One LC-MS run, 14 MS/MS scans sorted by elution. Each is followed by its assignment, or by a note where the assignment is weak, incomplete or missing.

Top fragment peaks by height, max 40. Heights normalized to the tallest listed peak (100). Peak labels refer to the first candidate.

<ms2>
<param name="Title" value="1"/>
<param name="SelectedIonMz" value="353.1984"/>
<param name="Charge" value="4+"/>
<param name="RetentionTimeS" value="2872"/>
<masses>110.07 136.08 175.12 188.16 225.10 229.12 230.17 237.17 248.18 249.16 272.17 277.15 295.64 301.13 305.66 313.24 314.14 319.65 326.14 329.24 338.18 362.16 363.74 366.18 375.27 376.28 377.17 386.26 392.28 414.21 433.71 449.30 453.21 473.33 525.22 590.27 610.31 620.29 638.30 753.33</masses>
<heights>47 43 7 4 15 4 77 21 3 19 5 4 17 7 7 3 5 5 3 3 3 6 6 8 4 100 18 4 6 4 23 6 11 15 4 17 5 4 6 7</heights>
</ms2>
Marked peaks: H immonium = 110.07, Y immonium = 136.08, int(HS) = 225.10, int(ID) = 229.12, intact tag = 230.17, y2++ = 237.17, a2+ = 249.16, b2+ = 277.15, int(YH) = 301.13, b5++ = 319.65, int(SHI) = 338.18, int(HSH) = 362.16, int(HID) = 366.18, y1+ = 376.28, b3+ = 414.21, b7++ = 433.71, int(SHID) = 453.21, y2+ = 473.33, int(YHSH) = 525.22, a5+ = 610.31, b5-H2O+ = 620.29, b5+ = 638.30
Best hit: IYHSHIDAPK[+229.1629] [0.98]
Elemental formula: C62[13C]4H101N16[15N]O17 | Theoretical neutral mass: 1408.7666 Da | Precursor error: -1.5 ppm | Intensity explained: 78%

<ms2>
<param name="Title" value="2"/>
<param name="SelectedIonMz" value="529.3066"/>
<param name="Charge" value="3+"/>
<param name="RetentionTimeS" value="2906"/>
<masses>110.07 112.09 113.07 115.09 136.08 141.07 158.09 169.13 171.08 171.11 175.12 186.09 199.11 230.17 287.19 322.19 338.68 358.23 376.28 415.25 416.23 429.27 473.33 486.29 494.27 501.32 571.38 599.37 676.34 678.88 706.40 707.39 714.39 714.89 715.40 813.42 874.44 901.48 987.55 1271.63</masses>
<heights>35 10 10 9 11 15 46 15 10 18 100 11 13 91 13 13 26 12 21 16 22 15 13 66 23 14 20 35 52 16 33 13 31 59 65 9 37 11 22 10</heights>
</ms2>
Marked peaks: R-NH3 immonium = 112.09, y1-NH3+ = 158.09, y1+ = 175.12, intact tag = 230.17, b1+ = 287.19, b2+ = 358.23, b3+ = 429.27, b4+ = 486.29, y7++ = 494.27, a5+ = 571.38, b5+ = 599.37, b11++ = 706.40, y7+ = 987.55
Best hit: [+229.1629]-GAAGLP[+15.9949]GP[+15.9949]K[+229.1629]GDR [0.70]; other [0.30]

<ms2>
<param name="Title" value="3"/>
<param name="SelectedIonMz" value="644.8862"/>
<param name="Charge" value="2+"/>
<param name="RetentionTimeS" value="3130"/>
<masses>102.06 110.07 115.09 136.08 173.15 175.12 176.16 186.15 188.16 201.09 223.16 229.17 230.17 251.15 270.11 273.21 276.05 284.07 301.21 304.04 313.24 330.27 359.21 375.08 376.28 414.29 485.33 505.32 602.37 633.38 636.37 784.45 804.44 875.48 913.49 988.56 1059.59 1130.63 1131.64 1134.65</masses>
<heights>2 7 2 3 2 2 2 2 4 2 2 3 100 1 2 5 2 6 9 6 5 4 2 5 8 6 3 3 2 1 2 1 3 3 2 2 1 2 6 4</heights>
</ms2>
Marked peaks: E immonium = 102.06, intact tag = 230.17, a1+ = 273.21, b1+ = 301.21, y1+ = 376.28, b2+ = 414.29, b3+ = 485.33, y2+ = 505.32, y3+ = 633.38, precursor-NH3++ = 636.37, b6+ = 784.45, y5+ = 804.44, y6+ = 875.48, b7+ = 913.49, y7+ = 988.56
Best hit: [+229.1629]-ALAGNQEK[+229.1629] [0.99]
Elemental formula: C50[13C]8H99N13[15N]2O17 | Theoretical neutral mass: 1287.7552 Da | Precursor error: +2.0 ppm | Intensity explained: 65%

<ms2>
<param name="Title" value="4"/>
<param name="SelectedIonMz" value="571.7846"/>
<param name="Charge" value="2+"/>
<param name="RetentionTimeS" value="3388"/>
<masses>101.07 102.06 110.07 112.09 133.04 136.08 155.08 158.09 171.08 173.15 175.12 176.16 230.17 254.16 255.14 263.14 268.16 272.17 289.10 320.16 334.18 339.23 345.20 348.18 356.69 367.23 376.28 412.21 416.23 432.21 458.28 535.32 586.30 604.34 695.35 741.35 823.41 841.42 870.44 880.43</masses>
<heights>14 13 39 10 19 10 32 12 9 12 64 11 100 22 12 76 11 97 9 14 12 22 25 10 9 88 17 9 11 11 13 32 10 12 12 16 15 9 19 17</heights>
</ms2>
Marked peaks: Q immonium = 101.07, H immonium = 110.07, C(cam) immonium = 133.04, intact tag = 230.17, y2+ = 263.14, y3+ = 320.16, a1+ = 339.23, b4++ = 348.18, b1+ = 367.23, b5++ = 412.21, b6-NH3++ = 432.21, b3+ = 535.32, b4+ = 695.35, b5+ = 823.41, b6+ = 880.43
Best hit: [+229.1629]-HPAC[+57.0215]QGPF [0.95]
Elemental formula: C48[13C]4H76N13[15N]O13S | Theoretical neutral mass: 1141.5542 Da | Precursor error: +0.4 ppm | Intensity explained: 50%

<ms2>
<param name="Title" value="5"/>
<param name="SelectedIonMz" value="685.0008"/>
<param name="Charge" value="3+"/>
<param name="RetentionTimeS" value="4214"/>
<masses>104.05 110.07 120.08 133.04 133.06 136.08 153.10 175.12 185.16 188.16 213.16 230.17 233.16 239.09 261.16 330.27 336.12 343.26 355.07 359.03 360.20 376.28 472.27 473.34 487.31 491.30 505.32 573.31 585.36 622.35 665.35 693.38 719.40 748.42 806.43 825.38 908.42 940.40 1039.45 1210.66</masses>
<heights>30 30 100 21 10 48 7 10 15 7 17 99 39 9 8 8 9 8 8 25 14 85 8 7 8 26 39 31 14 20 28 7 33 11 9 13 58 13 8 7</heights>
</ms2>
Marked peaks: M immonium = 104.05, H immonium = 110.07, F immonium = 120.08, Y immonium = 136.08, intact tag = 230.17, a2+ = 233.16, b2+ = 261.16, y4++ = 360.20, y1+ = 376.28, y2+ = 491.30, y3+ = 622.35, y4+ = 719.40, y5+ = 806.43
Best hit: FLGEGYHSVQESPMDK[+229.1629] [0.90]
Elemental formula: C88[13C]4H138N21[15N]O29S | Theoretical neutral mass: 2051.9825 Da | Precursor error: -1.0 ppm | Intensity explained: 57%

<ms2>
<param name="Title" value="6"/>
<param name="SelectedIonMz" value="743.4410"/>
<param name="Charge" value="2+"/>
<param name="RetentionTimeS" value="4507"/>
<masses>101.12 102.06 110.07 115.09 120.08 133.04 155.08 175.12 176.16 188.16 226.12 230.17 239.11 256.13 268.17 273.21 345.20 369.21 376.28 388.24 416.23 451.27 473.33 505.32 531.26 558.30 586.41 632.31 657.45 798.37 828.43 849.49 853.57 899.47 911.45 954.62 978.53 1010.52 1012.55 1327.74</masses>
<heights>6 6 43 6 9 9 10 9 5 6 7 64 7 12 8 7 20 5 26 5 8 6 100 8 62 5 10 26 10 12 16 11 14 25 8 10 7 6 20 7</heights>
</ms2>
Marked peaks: intact tag = 230.17, int(PVA) = 268.17, b1+ = 345.20, int(TPVA) = 369.21, y1+ = 376.28, a2+ = 388.24, b2+ = 416.23, y2+ = 473.33, b3+ = 531.26, y3+ = 586.41, b4+ = 632.31, y4+ = 657.45, b6+ = 828.43, y6+ = 853.57, b7+ = 899.47, y7+ = 954.62, b8+ = 1012.55
Best hit: [+229.1629]-DADTPVALPK[+229.1629] as its M+1 isotope [0.99]
Elemental formula: C61[13C]8H115N13[15N]2O20 | Theoretical neutral mass: 1483.8652 Da | Intensity explained: 67%

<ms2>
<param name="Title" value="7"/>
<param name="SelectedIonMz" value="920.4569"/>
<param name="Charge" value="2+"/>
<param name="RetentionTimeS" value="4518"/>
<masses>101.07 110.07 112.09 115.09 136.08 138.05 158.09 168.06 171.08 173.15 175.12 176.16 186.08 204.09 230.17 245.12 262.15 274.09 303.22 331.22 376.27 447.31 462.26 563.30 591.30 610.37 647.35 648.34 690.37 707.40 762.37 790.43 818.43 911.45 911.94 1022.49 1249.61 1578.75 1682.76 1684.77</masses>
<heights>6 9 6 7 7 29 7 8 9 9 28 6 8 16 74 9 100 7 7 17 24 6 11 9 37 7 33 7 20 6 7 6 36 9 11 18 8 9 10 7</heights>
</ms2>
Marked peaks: Q immonium = 101.07, R-NH3 immonium = 112.09, Y immonium = 136.08, y1-NH3+ = 158.09, y1+ = 175.12, intact tag = 230.17, y2-NH3+ = 245.12, y2+ = 262.15, a1+ = 303.22, b1+ = 331.22, b2+ = 462.26, a3+ = 563.30, b3+ = 591.30, y6+ = 648.34, b4+ = 690.37, y7+ = 762.37, a5+ = 790.43, b5+ = 818.43, precursor-H2O++ = 911.45, precursor-NH3++ = 911.94, y9+ = 1022.49, y11+ = 1249.61, b12+ = 1578.75
Best hit: [+229.1629]-TMEVQPYNTIGN[+0.9840]SR [0.85]; [+229.1629]-TMEVQPYN[+0.9840]TIGNSR [0.15]
Too few site-determining ions to place the modification firmly.
Elemental formula: C75[13C]4H127N20[15N]O27S | Theoretical neutral mass: 1838.9036 Da | Precursor error: -2.3 ppm | Intensity explained: 69%

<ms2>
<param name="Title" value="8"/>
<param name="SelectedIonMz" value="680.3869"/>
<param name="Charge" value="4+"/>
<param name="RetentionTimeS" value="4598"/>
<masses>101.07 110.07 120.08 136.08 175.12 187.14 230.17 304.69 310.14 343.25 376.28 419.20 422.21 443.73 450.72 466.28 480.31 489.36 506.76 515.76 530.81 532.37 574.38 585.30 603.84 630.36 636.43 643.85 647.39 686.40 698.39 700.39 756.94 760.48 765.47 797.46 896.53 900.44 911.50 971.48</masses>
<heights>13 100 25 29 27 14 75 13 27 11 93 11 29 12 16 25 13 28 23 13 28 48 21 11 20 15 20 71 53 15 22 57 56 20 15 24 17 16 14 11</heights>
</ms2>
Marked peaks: H immonium = 110.07, intact tag = 230.17, int(PPD) = 310.14, y1+ = 376.28, b5++ = 466.28, b6++ = 530.81, y3+ = 532.37, y9++ = 603.84, b8++ = 643.85, y4+ = 647.39, b9++ = 700.39, b10++ = 756.94, y5+ = 760.48, b13++ = 911.50
Best hit: [+229.1629]-AGTK[+229.1629]DEPEILPPDHLN[+0.9840]GVK[+229.1629] [0.99]
Elemental formula: C113[13C]12H203N26[15N]3O37 | Theoretical neutral mass: 2717.5208 Da | Precursor error: -0.9 ppm | Intensity explained: 60%

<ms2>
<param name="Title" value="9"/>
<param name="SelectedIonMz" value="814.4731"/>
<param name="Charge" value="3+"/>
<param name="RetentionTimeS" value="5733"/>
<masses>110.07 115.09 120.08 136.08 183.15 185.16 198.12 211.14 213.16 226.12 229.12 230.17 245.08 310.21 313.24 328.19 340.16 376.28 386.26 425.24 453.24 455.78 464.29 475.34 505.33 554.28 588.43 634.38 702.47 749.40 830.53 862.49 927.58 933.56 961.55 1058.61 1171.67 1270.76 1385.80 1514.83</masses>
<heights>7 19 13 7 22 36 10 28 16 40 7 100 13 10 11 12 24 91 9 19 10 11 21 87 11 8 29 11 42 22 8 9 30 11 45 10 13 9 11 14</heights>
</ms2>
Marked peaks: F immonium = 120.08, int(PL-CO) = 183.15, a2+ = 185.16, int(PQ-CO) = 198.12, int(PL) = 211.14, b2+ = 213.16, int(PQ) = 226.12, int(LD) = 229.12, intact tag = 230.17, int(DE) = 245.08, int(PLV) = 310.21, b3+ = 328.19, int(PQN) = 340.16, y1+ = 376.28, int(PLVD) = 425.24, int(PQNL) = 453.24, y6-NH3++ = 455.78, y6++ = 464.29, y2+ = 475.34, int(FK[+229.1629]) = 505.33, int(PLVDE) = 554.28, y3+ = 588.43, int(EFK[+229.1629]) = 634.38, y4+ = 702.47, b11-NH3++ = 749.40, y5+ = 830.53, y6+ = 927.58, a6+ = 933.56, b6+ = 961.55, b7+ = 1058.61, b9+ = 1270.76, b10+ = 1385.80, b11+ = 1514.83
Best hit: VLDEFK[+229.1629]PLVDEPQNLVK[+229.1629] [0.99]
Elemental formula: C107[13C]8H187N23[15N]2O32 | Theoretical neutral mass: 2440.3983 Da | Precursor error: -0.3 ppm | Intensity explained: 92%

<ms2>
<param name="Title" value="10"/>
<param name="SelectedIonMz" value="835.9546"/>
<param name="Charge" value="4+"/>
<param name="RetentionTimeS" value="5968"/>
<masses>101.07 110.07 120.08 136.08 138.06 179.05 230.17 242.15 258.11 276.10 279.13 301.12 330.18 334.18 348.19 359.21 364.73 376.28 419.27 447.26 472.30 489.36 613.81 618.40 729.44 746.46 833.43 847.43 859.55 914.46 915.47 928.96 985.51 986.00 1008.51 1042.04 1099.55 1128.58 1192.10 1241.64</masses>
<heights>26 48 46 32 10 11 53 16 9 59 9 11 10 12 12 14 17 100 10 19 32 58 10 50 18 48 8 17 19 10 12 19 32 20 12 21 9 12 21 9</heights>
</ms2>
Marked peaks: Q immonium = 101.07, H immonium = 110.07, Y immonium = 136.08, intact tag = 230.17, int(IQ) = 242.15, int(QE) = 258.11, int(N[+0.9840]GQ) = 301.12, b1+ = 359.21, y4-H2O++ = 364.73, y1+ = 376.28, b2+ = 472.30, y2+ = 489.36, y3+ = 618.40, y4-NH3+ = 729.44, y4+ = 746.46, b13++ = 847.43, y5+ = 859.55, b6+ = 914.46, b6+ 13C = 915.47, b14++ = 928.96, b15++ = 985.51, b16++ = 1042.04, b17++ = 1099.55, b19++ = 1192.10, b20++ = 1241.64
Best hit: [+229.1629]-ELPC[+57.0215]GQTQTIQAHYILN[+0.9840]GQVLQELK[+229.1629] [0.90]
Elemental formula: C142[13C]8H244N36[15N]2O45S | Theoretical neutral mass: 3339.7903 Da | Precursor error: -0.3 ppm | Intensity explained: 73%

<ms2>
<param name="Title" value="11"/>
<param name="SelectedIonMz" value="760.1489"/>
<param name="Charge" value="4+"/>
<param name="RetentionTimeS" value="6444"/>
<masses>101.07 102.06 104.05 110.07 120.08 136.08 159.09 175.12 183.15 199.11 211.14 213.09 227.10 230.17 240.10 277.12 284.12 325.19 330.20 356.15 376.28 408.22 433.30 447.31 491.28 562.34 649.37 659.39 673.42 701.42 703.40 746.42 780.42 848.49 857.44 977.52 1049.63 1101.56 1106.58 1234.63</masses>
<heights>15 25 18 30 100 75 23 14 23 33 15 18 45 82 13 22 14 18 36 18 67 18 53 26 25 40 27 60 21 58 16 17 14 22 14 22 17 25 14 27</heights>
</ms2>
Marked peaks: Q immonium = 101.07, E immonium = 102.06, F immonium = 120.08, Y immonium = 136.08, int(PI-CO) = 183.15, int(PE-CO) = 199.11, int(PI) = 211.14, int(PE) = 227.10, intact tag = 230.17, int(FE) = 277.12, int(PEG) = 284.12, int(PIN) = 325.19, y4++ = 330.20, int(PEE) = 356.15, y1+ = 376.28, y2+ = 433.30, b3+ = 491.28, y3+ = 562.34, y4+ = 659.39, a5+ = 673.42, b5+ = 701.42, y5+ = 746.42, b6+ = 848.49, b7+ = 977.52, y8+ = 1101.56, b8+ = 1106.58, b9+ = 1234.63
Best hit: [+229.1629]-GFGPIFEEQPINTIYPEESPEGK[+229.1629] as its M+1 isotope [0.98]
Elemental formula: C134[13C]8H212N28[15N]2O43 | Theoretical neutral mass: 3035.5534 Da | Intensity explained: 80%

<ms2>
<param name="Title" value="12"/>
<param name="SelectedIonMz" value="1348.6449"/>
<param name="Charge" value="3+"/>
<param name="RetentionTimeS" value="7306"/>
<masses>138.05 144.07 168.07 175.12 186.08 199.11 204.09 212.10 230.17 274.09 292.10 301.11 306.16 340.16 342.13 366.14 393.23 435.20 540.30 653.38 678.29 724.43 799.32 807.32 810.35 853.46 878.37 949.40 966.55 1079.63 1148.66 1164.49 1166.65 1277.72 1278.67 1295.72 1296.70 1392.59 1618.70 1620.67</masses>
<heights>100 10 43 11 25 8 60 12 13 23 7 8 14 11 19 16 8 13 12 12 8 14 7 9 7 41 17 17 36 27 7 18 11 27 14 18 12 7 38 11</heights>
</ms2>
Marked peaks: y1+ = 175.12, intact tag = 230.17, int(NDA) = 301.11, y2+ = 306.16, int(PED) = 342.13, b1+ = 393.23, y3+ = 435.20, b2+ = 540.30, b3+ = 653.38, y5+ = 678.29, b4+ = 724.43, y6+ = 807.32, b5+ = 853.46, y7+ = 878.37, y8+ = 949.40, b6+ = 966.55, b7+ = 1079.63, b8-H2O+ = 1148.66, y10+ = 1164.49, b8+ = 1166.65, b9-H2O+ = 1277.72, b9+ = 1295.72, y12+ = 1392.59, y14+ = 1618.70
Best hit: [+229.1629]-YFLAELLSEP[+15.9949]NQTENDALEPEDLSQAAEQDEMR as its M+3 isotope [0.90]
Elemental formula: C169[13C]4H267N42[15N]O66S | Theoretical neutral mass: 4039.8684 Da | Intensity explained: 53%

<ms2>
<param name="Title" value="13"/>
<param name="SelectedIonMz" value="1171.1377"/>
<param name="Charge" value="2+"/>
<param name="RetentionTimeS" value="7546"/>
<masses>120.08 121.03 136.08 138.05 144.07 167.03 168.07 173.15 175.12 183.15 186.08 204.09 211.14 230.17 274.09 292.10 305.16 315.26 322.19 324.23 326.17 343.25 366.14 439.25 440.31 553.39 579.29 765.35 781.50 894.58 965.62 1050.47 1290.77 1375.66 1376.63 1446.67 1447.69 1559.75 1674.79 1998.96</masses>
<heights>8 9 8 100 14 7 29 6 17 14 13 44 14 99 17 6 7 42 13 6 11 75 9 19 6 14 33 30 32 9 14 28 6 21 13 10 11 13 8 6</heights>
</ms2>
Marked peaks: F immonium = 120.08, y1+ = 175.12, int(PI-CO) = 183.15, int(PI) = 211.14, intact tag = 230.17, y2-NH3+ = 305.16, a1+ = 315.26, y2+ = 322.19, int(PIL) = 324.23, int(PLD) = 326.17, b1+ = 343.25, int(PILD) = 439.25, b2+ = 440.31, b3+ = 553.39, y4+ = 579.29, y6+ = 765.35, b5+ = 781.50, b6+ = 894.58, b7+ = 965.62, y9+ = 1050.47, b10+ = 1290.77, y12+ = 1375.66, y13+ = 1446.67, y13+ 13C = 1447.69, y14+ = 1559.75, y15+ = 1674.79
Best hit: [+229.1629]-LPILDIAPLDIGDADQEFR as its M+1 isotope [0.99]
Elemental formula: C103[13C]4H171N24[15N]O33 | Theoretical neutral mass: 2339.2576 Da | Intensity explained: 67%

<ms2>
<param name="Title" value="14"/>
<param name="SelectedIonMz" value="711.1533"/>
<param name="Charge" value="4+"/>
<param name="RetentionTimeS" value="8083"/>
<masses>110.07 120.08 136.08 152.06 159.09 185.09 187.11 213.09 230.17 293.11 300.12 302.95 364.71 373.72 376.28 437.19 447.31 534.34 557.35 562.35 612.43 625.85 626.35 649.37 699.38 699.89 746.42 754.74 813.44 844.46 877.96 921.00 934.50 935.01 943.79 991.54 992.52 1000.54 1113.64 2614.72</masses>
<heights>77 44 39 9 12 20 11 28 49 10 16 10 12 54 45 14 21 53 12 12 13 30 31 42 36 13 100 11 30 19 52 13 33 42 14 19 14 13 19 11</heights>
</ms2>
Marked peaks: H immonium = 110.07, F immonium = 120.08, int(PD-CO) = 185.09, int(PD) = 213.09, intact tag = 230.17, int(PDS) = 300.12, y5-H2O++ = 364.71, y5++ = 373.72, y1+ = 376.28, y2+ = 447.31, y3+ = 534.34, b3+ = 557.35, b10++ = 625.85, b10++ 13C = 626.35, y4+ = 649.37, b11++ = 699.38, y5+ = 746.42, b13++ = 813.44, b6+ = 844.46, b14++ = 877.96, b15++ = 934.50, b8+ = 1000.54, b9+ = 1113.64
Best hit: [+229.1629]-DVLATN[+0.9840]GVIHFIDELLIPDSAK[+229.1629] as its M+2 isotope [0.90]
Elemental formula: C124[13C]8H213N27[15N]2O39 | Theoretical neutral mass: 2838.5785 Da | Intensity explained: 76%

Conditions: Species: Canis lupus familiaris. CSF proteins (35 µg) reduced, alkylated, acetone-precipitated, trypsin-digested, TMT sixplex labelled with pooled internal standard; nanoLC on 50 cm PepMap C18, 120 min gradient, Q Exactive Plus positive mode DDA Top8 with HCD. Sample details: material: cerebrospinal fluid. Digestion of the proteins employed trypsin. Instrument = Q Exactive Plus.